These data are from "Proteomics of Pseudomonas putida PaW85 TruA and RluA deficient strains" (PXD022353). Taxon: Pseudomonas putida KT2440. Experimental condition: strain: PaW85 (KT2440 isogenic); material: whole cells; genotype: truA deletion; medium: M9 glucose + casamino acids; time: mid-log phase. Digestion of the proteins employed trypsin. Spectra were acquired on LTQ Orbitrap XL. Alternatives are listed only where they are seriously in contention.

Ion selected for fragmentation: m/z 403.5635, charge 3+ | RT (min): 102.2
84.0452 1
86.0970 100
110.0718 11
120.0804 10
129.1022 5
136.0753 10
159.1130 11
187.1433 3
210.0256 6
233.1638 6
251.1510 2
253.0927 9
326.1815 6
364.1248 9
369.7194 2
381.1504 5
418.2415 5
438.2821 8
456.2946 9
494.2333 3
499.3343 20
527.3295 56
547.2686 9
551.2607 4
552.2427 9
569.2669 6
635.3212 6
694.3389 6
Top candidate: RVLSAIQDHLG (prob. 0.90)
Calculated monoisotopic mass: 1207.6673 Da | Matched intensity: 77% | From protein: Lipoprotein (PP_1238, Q88NH1) | Taxon: Pseudomonas putida | Order not shown by the fragments: R1-S4, Q7-D8, H9-G11
Assigned peaks: immonium Q-NH3 = 84.0452 | immonium L/I = 86.0970 | immonium H = 110.0718 | b2-NH3²⁺ = 120.0804 | HL internal = 251.1510 | DH internal = 253.0927 | y3 = 326.1815 | QDH internal = 381.1504 | b4-H2O = 438.2821 | b4 = 456.2946 | IQDH internal = 494.2333 | a5 = 499.3343 | b5 = 527.3295 | y5-H2O = 551.2607 | y5-NH3 = 552.2427 | y5 = 569.2669